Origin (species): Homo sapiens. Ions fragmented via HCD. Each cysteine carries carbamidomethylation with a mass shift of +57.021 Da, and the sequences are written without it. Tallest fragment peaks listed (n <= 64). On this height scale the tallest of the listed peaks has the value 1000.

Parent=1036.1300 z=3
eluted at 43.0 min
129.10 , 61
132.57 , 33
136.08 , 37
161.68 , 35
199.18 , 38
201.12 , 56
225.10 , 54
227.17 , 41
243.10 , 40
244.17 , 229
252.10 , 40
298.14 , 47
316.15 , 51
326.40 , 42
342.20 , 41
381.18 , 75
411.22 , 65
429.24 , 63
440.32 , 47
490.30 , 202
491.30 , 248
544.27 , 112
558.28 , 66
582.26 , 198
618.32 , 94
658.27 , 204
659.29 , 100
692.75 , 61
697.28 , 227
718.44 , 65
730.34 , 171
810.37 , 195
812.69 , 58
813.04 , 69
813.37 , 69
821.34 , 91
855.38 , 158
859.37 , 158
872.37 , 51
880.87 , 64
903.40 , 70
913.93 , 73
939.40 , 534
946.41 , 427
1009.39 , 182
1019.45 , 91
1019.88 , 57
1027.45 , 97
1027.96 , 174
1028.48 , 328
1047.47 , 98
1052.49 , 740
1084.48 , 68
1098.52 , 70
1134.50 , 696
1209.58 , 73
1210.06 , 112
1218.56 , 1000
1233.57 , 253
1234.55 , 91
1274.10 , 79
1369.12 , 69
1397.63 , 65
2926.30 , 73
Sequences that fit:
1. SHEEVDLELPSTENEYVSTSEADGGGEPK with an M+1 precursor 90%
Formula: C129H197N33O56; Calculated mass: 3104.3582 Da; Cleavages seen: 16 of 28; Source protein: WW domain-binding protein 4 (WBP4, O75554)
Annotation: 244.17 -> y2, 544.27 -> y6, 659.29 -> y7, 730.34 -> y8, 859.37 -> y9, 946.41 -> y10, 1047.47 -> y11, 1134.50 -> y12, 1233.57 -> y13, 1027.45 -> y20++, 225.10 -> b2, 582.26 -> b5, 697.28 -> b6, 810.37 -> b7, 939.40 -> b8, 1052.49 -> b9, 855.38 -> b15++, 129.10 -> y1-H2O, 1218.56 -> b11-H2O, 658.27 -> internal PSTENE, 136.08 -> imm(Y), 1027.96 -> y20++ iso1